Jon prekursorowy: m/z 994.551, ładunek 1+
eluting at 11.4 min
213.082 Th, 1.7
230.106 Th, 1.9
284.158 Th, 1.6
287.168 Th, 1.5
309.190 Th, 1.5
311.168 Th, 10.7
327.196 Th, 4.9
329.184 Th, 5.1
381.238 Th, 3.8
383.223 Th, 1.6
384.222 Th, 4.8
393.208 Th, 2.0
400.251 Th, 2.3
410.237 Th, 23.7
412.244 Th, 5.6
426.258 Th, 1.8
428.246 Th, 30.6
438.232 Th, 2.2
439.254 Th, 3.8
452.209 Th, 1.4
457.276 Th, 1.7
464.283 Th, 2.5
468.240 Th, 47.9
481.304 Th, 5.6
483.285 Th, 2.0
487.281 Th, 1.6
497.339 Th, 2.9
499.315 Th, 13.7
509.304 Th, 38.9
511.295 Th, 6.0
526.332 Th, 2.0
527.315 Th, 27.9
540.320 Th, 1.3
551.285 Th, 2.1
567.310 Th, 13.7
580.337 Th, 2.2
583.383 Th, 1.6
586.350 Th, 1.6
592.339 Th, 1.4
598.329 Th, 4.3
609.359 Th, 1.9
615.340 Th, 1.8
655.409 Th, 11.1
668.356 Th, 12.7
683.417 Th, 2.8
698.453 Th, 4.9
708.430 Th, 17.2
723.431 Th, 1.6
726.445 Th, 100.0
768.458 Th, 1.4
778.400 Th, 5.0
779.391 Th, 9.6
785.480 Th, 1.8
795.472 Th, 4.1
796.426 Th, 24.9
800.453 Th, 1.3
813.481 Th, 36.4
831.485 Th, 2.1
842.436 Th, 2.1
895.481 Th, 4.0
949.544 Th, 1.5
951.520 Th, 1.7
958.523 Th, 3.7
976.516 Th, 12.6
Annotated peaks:
- int. KAS, 287.168
- int. VQT-H2O, 311.168
- b3, 327.196
- int. VQT, 329.184
- a4, 400.251
- b4-H2O, 410.237
- b4, 428.246
- int. QTVK, 457.276
- y4, 468.240
- a5, 499.315
- b5-H2O, 509.304
- b5, 527.315
- y5, 567.310
- b6, 655.409
- y6, 668.356
- a7, 698.453
- b7-H2O, 708.430
- b7, 726.445
- y7-H2O, 778.400
- y7-NH3, 779.391
- a8, 785.480
- b8-H2O, 795.472
- b8, 813.481
- y8, 895.481
Proposed sequence: VVQTVKASY
Confidence: very strong, 99%
Molecular formula: C45H75N11O14
Calculated monoisotopic mass: 993.5495 Da
Matched intensity: 77%
Source protein: Catenin alpha-1 (CTNNA1, P35221)
Species: Homo sapiens
Measured neutral mass: 993.544 Da
Residues the ladder does not order: V2-Q3

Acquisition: Sample: Homo sapiens. Measurement was carried out with no protease digestion. The peptides were measured on Bruker Daltonics timsTOF series.